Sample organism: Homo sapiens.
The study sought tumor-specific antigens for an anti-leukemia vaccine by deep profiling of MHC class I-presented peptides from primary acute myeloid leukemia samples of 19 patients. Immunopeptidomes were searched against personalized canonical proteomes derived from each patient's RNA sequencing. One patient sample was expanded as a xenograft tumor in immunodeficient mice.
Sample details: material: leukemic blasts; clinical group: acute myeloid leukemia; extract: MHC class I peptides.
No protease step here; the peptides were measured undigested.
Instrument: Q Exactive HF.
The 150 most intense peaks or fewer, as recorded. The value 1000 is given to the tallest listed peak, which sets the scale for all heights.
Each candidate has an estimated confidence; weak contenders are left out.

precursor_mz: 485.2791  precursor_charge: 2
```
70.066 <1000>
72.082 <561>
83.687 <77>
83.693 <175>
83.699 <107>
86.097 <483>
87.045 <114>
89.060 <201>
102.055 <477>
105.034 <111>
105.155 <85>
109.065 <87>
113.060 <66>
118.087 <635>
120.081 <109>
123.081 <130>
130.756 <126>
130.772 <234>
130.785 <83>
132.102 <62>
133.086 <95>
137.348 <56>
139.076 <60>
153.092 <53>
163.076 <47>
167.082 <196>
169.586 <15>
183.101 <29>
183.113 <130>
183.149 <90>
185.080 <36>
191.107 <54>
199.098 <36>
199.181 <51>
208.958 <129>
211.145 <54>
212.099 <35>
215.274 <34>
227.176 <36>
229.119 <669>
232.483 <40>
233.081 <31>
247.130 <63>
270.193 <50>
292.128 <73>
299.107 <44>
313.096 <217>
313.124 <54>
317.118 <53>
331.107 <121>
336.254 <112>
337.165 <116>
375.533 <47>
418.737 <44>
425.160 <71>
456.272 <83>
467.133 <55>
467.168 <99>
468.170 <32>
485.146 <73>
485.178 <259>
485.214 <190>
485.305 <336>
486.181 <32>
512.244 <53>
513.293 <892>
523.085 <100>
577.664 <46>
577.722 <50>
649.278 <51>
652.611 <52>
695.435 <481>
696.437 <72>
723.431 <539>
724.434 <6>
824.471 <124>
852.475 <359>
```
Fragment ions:
  118.087 y1
  247.130 y2
  270.193 b2
  456.272 b3
  513.293 b4
  723.431 b6
  852.475 b7
  229.119 y2-H2O
  695.435 a6
  183.149 internal PL-CO
  211.145 internal PL
  70.066 P immonium
  72.082 V immonium
  86.097 L/I immonium
  102.055 E immonium
  696.437 a6 iso1
  724.434 b6 iso1
Peptide: RLWGPLEV
Estimated confidence: 99%
PTMs: none
Error: -0.7 ppm
From protein: Sulfhydryl oxidase 1 (QSOX1, O00391)
Protein positions: 661-668
Species: Homo sapiens
Order taken from the database: R1-L2, P5-L6